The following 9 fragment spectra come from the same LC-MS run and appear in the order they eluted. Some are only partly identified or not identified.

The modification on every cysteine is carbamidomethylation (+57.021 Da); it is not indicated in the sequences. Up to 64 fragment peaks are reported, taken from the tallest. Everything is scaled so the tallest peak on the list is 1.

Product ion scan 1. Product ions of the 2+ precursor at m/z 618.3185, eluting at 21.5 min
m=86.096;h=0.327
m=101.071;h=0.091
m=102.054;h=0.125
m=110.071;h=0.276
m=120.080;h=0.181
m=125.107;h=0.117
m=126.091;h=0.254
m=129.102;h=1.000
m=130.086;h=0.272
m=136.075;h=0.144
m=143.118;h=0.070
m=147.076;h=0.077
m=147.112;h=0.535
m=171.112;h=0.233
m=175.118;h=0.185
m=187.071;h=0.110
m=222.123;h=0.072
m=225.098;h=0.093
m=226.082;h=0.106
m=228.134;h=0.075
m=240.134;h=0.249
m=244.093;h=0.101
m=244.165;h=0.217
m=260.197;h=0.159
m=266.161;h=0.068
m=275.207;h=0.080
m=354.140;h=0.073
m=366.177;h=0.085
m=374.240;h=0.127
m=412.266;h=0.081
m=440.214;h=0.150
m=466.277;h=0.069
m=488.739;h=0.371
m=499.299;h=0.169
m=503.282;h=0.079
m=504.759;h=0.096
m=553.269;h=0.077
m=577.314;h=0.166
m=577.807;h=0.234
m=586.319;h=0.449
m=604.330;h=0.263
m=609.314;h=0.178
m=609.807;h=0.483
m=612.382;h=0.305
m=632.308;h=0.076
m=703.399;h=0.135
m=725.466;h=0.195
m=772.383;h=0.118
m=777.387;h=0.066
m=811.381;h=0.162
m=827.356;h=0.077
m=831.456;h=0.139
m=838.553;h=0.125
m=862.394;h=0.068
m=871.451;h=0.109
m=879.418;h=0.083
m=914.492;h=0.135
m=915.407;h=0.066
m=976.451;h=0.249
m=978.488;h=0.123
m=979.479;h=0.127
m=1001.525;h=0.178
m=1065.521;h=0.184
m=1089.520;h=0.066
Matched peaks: 86.096 = immonium L/I | 101.071 = immonium Q | 102.054 = immonium E | 129.102 = y1-H2O | 130.086 = y1-NH3 | 143.118 = a1 | 147.112 = y1 | 171.112 = b1 | 226.082 = internal EN-H2O | 228.134 = internal QV | 240.134 = b2-H2O | 244.093 = internal EN | 260.197 = y2 | 374.240 = y3 | 503.282 = y4 | 586.319 = y5-H2O | 604.330 = y5 | 609.314 = parent-H2O++ | 609.807 = parent-NH3++ | 632.308 = b5 | 703.399 = y6 | 831.456 = y7 | 862.394 = b7 | 914.492 = y8-CH4SO | 978.488 = y8 | 1001.525 = y9-CH4SO | 1065.521 = y9 | 1089.520 = b9
Assignment: (ac)-KSM(ox)QVTENIK
Match confidence: strong
Modifications: acetylation on the N-terminus and oxidation on M3 | Cleavages seen: 9 of 9 | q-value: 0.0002 | Taxon: Prevotella intermedia

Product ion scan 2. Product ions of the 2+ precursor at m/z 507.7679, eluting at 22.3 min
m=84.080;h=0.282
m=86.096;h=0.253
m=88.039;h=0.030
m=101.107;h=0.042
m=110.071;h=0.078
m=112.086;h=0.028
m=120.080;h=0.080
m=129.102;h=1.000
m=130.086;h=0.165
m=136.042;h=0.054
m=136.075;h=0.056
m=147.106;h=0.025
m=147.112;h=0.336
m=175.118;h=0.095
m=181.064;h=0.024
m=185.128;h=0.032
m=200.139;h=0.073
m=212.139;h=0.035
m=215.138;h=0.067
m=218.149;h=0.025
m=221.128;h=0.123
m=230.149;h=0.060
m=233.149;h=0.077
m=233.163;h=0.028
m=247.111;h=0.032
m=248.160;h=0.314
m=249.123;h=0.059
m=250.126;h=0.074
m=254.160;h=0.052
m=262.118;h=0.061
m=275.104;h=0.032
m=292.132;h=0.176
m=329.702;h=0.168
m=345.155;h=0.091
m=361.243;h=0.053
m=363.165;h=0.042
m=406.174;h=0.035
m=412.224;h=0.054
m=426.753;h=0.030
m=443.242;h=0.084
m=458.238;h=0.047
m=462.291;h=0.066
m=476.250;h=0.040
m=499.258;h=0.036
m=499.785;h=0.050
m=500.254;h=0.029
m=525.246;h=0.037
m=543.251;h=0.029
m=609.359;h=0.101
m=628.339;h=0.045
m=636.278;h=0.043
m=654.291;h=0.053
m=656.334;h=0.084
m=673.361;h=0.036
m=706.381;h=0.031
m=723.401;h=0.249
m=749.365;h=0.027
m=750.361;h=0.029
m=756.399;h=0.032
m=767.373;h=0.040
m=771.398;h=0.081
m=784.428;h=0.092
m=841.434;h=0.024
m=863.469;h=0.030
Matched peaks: 84.080 = immonium K-NH3 | 86.096 = immonium L/I | 101.107 = immonium K | 120.080 = immonium F | 129.102 = y1-H2O | 130.086 = y1-NH3 | 136.042 = a1 | 147.112 = y1 | 230.149 = y2-H2O | 248.160 = y2 | 275.104 = b2-NH3 | 292.132 = b2 | 345.155 = internal NFT-H2O | 361.243 = y3 | 363.165 = internal NFT | 406.174 = b3 | 462.291 = y4 | 476.250 = internal NFTI | 499.258 = parent-NH3++ | 609.359 = y5 | 636.278 = b5-H2O | 654.291 = b5 | 706.381 = y6-NH3 | 723.401 = y6 | 749.365 = b6-H2O | 767.373 = b6
Assignment: M(diox)KNFTITK
Match confidence: strong
Modifications: dioxidation on M1 | Cleavages seen: 6 of 7 | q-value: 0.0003

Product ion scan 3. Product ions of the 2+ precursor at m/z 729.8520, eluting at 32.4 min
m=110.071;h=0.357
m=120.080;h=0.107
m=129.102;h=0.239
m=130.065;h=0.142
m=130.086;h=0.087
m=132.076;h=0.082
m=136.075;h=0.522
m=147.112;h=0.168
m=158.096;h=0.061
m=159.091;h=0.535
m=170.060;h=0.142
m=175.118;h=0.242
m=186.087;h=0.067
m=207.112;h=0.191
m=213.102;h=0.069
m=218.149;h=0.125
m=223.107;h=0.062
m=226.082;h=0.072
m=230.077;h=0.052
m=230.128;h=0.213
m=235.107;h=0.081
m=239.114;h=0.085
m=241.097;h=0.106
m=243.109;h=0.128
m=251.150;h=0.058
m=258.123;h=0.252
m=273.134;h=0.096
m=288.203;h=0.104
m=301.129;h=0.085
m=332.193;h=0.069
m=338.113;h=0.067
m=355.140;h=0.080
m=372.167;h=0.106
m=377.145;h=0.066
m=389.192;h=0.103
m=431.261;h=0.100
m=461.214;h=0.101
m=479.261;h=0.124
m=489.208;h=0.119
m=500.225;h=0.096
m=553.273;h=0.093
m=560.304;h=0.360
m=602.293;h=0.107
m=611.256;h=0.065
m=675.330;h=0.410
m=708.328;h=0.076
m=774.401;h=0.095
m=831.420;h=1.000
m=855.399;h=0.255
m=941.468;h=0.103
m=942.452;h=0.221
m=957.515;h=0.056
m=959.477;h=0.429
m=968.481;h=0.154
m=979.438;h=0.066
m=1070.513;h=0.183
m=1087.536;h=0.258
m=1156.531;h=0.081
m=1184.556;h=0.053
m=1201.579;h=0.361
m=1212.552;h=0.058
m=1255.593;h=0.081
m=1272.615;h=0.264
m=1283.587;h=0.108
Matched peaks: 159.091 = immonium W | 175.118 = y1 | 186.087 = internal AN | 230.128 = a2 | 243.109 = internal NQ | 258.123 = b2 | 288.203 = y2 | 355.140 = b3-NH3 | 372.167 = b3 | 431.261 = y3 | 500.225 = b4 | 560.304 = y4 | 611.256 = b5-NH3 | 675.330 = y5 | 774.401 = y6 | 831.420 = y7 | 941.468 = y8-H2O | 942.452 = y8-NH3 | 959.477 = y8 | 1070.513 = y9-NH3 | 1087.536 = y9 | 1184.556 = y10-NH3 | 1201.579 = y10 | 1255.593 = y11-NH3 | 1272.615 = y11
Assignment: WANQQGVDEE(me)IR
Match confidence: strong
Alternative assignments: WANQQGVDE(me)EIR (very weak)
Localization is not certain.
Modifications: methylation on E10 | Cleavages seen: 11 of 11 | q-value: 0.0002

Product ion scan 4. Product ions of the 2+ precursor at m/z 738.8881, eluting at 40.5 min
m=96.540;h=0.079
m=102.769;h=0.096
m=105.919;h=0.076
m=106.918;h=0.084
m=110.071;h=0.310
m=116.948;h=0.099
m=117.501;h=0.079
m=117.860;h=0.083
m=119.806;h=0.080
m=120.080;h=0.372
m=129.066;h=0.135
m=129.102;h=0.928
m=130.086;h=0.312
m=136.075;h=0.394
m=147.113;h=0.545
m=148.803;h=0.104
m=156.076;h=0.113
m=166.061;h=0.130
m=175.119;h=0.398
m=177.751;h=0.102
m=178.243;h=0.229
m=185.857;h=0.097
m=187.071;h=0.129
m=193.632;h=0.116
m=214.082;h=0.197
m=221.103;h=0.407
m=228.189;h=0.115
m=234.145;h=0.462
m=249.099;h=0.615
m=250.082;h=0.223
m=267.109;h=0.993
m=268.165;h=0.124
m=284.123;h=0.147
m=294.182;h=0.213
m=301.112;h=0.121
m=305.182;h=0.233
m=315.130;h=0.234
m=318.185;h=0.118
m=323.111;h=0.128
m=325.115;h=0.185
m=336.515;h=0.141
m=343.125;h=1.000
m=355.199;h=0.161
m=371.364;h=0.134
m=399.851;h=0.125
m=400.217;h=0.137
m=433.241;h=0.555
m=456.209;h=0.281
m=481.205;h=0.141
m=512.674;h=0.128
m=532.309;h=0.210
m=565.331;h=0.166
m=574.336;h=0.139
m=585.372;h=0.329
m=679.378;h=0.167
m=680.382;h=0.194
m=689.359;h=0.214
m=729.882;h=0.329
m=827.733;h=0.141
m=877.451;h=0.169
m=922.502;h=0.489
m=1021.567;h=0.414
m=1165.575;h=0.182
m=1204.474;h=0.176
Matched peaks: 120.080 = immonium F | 129.066 = a1 | 129.102 = y1-H2O | 130.086 = y1-NH3 | 147.113 = y1 | 214.082 = b2 | 234.145 = y2 | 305.182 = y3 | 315.130 = a3 | 325.115 = b3-H2O | 343.125 = b3 | 433.241 = y5 | 456.209 = b4 | 532.309 = y6 | 679.378 = y7 | 729.882 = parent-H2O++ | 922.502 = y9 | 1021.567 = y10
Assignment: (ac)-NGELVDKFVGAASK
Match confidence: strong
Modifications: acetylation on the N-terminus | Cleavages seen: 10 of 13 | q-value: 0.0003 | Taxon: Prevotella intermedia

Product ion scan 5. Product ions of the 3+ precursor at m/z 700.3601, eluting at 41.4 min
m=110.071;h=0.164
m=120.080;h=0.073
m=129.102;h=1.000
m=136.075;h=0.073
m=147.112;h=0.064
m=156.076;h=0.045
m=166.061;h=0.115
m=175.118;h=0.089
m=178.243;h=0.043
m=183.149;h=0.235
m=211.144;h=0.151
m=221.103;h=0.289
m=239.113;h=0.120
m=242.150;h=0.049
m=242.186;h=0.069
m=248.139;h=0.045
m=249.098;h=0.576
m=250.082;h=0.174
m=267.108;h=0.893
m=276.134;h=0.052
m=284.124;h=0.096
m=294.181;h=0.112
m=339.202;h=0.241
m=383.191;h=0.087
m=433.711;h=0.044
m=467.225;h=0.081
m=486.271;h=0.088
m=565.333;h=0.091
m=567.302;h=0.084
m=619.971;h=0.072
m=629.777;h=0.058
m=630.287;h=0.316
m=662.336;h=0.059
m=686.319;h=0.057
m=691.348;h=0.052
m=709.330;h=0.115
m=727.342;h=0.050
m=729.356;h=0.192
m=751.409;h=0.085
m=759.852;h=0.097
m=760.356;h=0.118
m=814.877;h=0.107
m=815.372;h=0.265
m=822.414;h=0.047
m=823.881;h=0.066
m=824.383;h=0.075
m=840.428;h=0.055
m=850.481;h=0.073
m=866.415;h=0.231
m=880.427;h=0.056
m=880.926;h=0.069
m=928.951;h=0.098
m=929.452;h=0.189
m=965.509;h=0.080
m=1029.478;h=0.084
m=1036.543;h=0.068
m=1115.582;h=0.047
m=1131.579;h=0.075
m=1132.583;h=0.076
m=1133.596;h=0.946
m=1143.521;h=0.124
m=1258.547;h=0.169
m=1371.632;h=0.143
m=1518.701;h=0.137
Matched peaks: 110.071 = immonium H | 120.080 = immonium F | 136.075 = immonium Y | 175.118 = y1 | 242.186 = b2 | 339.202 = internal PLQ | 433.711 = y6++ | 467.225 = y3 | 486.271 = internal PLQF | 629.777 = y9++ | 630.287 = y4 | 662.336 = y15+++ | 686.319 = y10++ | 729.356 = y5 | 759.852 = y11++ | 760.356 = y11++ 13C | 814.877 = y12-H2O++ | 815.372 = y12-NH3++ | 823.881 = y12++ | 824.383 = y12++ 13C | 866.415 = y6 | 880.427 = y13++ | 880.926 = y13++ 13C | 928.951 = y14++ | 929.452 = y14++ 13C | 1029.478 = y7 | 1143.521 = y8 | 1258.547 = y9 | 1371.632 = y10 | 1518.701 = y11
Assignment: IKPLQFLDNYHVYYER picked at isotope +1
Match confidence: moderate
Alternative assignments: IKPLQ(deam)FLDNYHVYYER (very weak)
A deamidated peptide is hard to tell from a heavier isotope of the unmodified one.

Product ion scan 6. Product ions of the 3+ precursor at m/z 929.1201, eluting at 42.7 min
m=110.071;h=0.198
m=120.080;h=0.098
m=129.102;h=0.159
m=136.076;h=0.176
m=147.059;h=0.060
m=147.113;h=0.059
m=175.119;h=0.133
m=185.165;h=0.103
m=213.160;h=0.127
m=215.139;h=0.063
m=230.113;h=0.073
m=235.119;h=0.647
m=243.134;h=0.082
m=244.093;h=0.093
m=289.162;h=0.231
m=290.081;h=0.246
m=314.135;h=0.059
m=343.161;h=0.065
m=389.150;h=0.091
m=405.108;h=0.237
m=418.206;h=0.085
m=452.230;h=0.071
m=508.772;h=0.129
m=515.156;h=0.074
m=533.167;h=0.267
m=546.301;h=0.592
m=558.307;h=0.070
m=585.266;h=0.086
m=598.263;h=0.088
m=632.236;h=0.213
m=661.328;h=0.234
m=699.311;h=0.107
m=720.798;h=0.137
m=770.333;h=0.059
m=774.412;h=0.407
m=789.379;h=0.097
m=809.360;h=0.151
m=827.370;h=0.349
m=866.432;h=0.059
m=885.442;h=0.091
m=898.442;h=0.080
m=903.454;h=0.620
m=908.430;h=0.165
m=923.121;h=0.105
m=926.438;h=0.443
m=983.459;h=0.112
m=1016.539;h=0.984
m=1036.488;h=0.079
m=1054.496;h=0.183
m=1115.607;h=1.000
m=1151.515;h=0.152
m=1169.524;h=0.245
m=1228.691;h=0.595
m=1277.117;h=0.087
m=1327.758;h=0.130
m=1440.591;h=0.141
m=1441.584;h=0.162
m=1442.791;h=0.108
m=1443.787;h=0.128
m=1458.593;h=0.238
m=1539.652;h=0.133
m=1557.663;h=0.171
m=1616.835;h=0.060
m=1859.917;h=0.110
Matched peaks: none made
Assignment: no confident match

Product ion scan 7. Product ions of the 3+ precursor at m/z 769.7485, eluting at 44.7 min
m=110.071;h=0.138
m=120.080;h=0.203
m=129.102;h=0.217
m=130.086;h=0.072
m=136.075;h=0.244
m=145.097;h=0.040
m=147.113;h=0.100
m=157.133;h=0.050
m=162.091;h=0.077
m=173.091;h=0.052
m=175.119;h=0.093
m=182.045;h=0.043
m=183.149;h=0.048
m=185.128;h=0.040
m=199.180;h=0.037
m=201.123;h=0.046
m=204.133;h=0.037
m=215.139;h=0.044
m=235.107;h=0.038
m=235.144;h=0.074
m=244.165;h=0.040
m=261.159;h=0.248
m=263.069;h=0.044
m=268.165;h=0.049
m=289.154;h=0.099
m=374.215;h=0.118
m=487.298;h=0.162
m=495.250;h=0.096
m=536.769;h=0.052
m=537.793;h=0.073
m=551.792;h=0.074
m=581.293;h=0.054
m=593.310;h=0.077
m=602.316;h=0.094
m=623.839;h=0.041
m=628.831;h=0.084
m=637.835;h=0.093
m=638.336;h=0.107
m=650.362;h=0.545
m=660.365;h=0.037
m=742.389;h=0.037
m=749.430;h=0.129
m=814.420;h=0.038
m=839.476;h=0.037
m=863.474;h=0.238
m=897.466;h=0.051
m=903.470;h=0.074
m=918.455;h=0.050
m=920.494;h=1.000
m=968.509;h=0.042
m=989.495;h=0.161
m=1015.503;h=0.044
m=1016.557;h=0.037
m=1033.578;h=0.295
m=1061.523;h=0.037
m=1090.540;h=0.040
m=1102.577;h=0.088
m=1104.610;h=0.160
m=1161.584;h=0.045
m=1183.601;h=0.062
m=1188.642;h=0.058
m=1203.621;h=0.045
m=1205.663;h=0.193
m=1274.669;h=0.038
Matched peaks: 136.075 = immonium Y | 145.097 = internal TA-CO | 157.133 = internal AI-CO | 173.091 = internal TA | 175.119 = y1 | 185.128 = internal AI | 215.139 = internal IT | 261.159 = a2 | 289.154 = b2 | 374.215 = y3 | 487.298 = y4 | 495.250 = b8++ | 551.792 = b9++ | 593.310 = b10-H2O++ | 602.316 = b10++ | 628.831 = b11-H2O++ | 637.835 = b11++ | 638.336 = b11++ 13C | 650.362 = y5 | 660.365 = b5 | 749.430 = y6 | 863.474 = y7 | 903.470 = y8-NH3 | 918.455 = b7 | 920.494 = y8 | 989.495 = b8 | 1016.557 = y9-NH3 | 1033.578 = y9 | 1102.577 = b9 | 1104.610 = y10 | 1188.642 = y11-NH3 | 1203.621 = b10 | 1205.663 = y11 | 1274.669 = b11
Assignment: (+26)-VYKKDEEAITALGNVYLAQR
Match confidence: moderate

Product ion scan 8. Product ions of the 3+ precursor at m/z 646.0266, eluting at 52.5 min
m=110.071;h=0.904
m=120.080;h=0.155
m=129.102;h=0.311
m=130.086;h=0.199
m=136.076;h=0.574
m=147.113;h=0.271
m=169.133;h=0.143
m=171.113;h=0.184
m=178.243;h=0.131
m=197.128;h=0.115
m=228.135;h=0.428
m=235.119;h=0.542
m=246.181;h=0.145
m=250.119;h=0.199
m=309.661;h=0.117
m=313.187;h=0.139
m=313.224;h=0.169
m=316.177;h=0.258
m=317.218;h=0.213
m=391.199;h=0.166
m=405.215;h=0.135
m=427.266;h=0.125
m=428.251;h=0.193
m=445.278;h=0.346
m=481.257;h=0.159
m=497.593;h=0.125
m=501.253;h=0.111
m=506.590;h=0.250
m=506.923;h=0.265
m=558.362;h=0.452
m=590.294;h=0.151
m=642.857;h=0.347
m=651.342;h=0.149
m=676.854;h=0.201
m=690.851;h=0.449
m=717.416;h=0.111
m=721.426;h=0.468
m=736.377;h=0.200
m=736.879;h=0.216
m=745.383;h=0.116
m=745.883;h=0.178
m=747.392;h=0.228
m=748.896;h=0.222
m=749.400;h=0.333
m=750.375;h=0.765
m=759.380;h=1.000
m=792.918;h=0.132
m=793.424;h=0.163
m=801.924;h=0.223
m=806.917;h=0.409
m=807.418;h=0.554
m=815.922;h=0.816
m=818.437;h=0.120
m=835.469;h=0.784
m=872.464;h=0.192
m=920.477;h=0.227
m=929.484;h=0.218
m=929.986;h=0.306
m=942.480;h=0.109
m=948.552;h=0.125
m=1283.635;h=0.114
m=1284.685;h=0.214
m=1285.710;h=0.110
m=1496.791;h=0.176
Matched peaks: 129.102 = y1-H2O | 130.086 = y1-NH3 | 147.113 = y1 | 171.113 = b2 | 228.135 = b3 | 642.857 = y11++ | 717.416 = y6 | 748.896 = y13++ | 749.400 = y13++ 13C | 1496.791 = y13
Assignment: LGGIVPDPEEIVE(me)ALKDK
Match confidence: very weak
Alternative assignments: LGGIVPDPEEIVEALKD(me)K (very weak)
Localization is not certain.

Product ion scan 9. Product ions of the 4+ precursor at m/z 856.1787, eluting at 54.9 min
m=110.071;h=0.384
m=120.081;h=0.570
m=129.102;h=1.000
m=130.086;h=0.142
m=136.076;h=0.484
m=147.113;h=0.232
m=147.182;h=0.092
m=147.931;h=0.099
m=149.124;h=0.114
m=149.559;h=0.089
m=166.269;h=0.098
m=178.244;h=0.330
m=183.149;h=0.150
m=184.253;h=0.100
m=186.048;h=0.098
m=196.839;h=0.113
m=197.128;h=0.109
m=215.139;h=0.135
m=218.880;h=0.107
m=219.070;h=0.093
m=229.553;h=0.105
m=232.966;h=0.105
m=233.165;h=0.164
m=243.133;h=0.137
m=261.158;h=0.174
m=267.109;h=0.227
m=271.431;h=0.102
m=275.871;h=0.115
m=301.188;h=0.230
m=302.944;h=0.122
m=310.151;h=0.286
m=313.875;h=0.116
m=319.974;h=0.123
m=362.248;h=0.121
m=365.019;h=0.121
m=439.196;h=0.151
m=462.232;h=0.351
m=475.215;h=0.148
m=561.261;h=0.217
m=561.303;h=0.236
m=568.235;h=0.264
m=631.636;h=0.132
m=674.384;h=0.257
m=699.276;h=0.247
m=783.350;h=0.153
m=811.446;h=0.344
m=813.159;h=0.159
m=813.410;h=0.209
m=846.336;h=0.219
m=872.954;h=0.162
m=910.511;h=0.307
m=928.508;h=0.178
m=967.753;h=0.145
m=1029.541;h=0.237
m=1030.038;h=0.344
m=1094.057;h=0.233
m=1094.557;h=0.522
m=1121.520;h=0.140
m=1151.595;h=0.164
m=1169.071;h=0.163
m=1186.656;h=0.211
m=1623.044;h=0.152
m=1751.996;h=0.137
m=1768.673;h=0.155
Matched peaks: 110.071 = immonium H | 120.081 = immonium F | 129.102 = y1-H2O | 130.086 = y1-NH3 | 136.076 = immonium Y | 147.113 = y1 | 215.139 = internal IE-CO | 243.133 = internal IE | 261.158 = y2 | 267.109 = internal HE | 310.151 = b3 | 439.196 = b4 | 462.232 = y4 | 561.261 = b9++ | 561.303 = y5 | 568.235 = b5 | 674.384 = y6 | 699.276 = b6 | 783.350 = b13++ | 811.446 = y7 | 846.336 = b7 | 910.511 = y8 | 928.508 = y16++ | 1029.541 = y18++ | 1030.038 = y18++ 13C | 1094.057 = y19++ | 1094.557 = y19++ 13C | 1121.520 = b9 | 1186.656 = y10
Assignment: ATHEEMFKFIESDLNNAEKYIVHLVSNNK picked at isotope +1
Match confidence: very strong
Modifications: none | Cleavages seen: 17 of 28 | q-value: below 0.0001 | Taxon: Prevotella intermedia

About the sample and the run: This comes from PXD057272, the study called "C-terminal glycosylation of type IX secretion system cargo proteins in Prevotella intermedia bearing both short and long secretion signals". Species sampled: Prevotella intermedia ATCC 25611 = DSM 20706. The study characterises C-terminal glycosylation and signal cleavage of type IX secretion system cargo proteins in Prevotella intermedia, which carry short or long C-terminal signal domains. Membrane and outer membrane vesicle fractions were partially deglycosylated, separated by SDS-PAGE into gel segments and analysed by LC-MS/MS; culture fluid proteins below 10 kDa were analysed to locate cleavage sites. Sample details: strain: ATCC 25611; medium: brain-heart infusion and tryptic soy broth with hemin, vitamin K and cysteine; time: 24 h growth. Protease for the digest: trypsin. Instrument: Orbitrap Fusion Lumos.